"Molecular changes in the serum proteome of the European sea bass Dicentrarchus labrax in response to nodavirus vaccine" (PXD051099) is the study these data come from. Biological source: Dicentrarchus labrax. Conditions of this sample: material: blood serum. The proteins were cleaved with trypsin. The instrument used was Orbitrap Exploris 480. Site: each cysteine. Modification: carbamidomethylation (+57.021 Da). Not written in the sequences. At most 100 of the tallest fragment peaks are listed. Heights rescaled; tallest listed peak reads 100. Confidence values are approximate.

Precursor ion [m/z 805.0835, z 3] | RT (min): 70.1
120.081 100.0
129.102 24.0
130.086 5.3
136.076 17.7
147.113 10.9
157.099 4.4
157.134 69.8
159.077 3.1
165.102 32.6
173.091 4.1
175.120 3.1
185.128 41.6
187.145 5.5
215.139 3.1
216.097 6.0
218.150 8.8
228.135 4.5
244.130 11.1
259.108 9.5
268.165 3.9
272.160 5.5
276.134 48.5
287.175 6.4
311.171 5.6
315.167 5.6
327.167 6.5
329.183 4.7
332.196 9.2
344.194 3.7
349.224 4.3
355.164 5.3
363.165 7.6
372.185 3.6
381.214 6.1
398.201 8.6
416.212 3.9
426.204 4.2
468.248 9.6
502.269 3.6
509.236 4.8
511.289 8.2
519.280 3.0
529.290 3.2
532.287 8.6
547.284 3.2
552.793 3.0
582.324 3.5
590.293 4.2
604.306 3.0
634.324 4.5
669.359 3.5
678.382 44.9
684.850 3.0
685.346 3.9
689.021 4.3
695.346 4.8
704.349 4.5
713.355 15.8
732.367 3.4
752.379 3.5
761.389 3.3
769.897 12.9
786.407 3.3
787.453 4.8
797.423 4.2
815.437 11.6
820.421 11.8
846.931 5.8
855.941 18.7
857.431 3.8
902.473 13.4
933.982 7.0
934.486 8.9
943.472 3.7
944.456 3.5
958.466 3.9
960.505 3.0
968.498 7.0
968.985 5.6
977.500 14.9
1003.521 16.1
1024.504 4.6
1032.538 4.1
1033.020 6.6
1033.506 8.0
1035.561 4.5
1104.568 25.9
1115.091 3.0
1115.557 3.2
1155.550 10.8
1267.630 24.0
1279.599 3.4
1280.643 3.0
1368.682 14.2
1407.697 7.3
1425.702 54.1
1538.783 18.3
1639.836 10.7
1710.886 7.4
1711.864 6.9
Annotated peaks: y1 at 147.113, y2 at 218.150, y3 at 381.214, y4 at 468.248, y6 at 678.382, y7 at 815.437, y8 at 902.473, y9 at 1003.521, y9^2+ at 502.269, y10 at 1104.568, y10^2+ at 552.793, y11 at 1267.630, y11^2+ at 634.324, y12 at 1368.682, y12^2+ at 684.850, y13 at 1425.702, y13^2+ at 713.355, y14 at 1538.783, y14^2+ at 769.897, y15 at 1639.836, y15^2+ at 820.421, y16 at 1710.886, y16^2+ at 855.941, y18^2+ at 933.982, y19^2+ at 977.500, b2 at 185.128, b3 at 332.196, b5 at 547.284, b6 at 604.306, y1-18 at 129.102, y1-17 at 130.086, y7-18 at 797.423, y13-18 at 1407.697, y13-18^2+ at 704.349, y14-17^2+ at 761.389, y16-18^2+ at 846.931, y19-18^2+ at 968.498, y19-17^2+ at 968.985, y20-17^2+ at 1033.020, a2 at 157.134, int(GV) at 157.099, int(GT) at 159.077, int(AT) at 173.091, int(TL-28) at 187.145, int(TL) at 215.139, int(QS) at 216.097, int(GVA) at 228.135, int(SGV) at 244.130, int(VAT) at 272.160, int(FQ) at 276.134, int(SGVA) at 315.167, int(GVAT) at 329.183, int(FQS) at 363.165, int(QSGV) at 372.185, imm(F) at 120.081, imm(Y) at 136.076, y12^2+ M+1 at 685.346, y18^2+ M+1 at 934.486
Possible sequences:
* AIFQSGVATLGTYTTSHPLSYAK | 0.99
Modified residues: none | Formula: C110H169N27O34 | Theoretical neutral mass: 2412.2325 Da | Mass error: -1.6 ppm | From protein: Carboxylic ester hydrolase (ces3, A0A8P4KE00) | Organism: Dicentrarchus labrax | Neutral mass: 2412.229 Da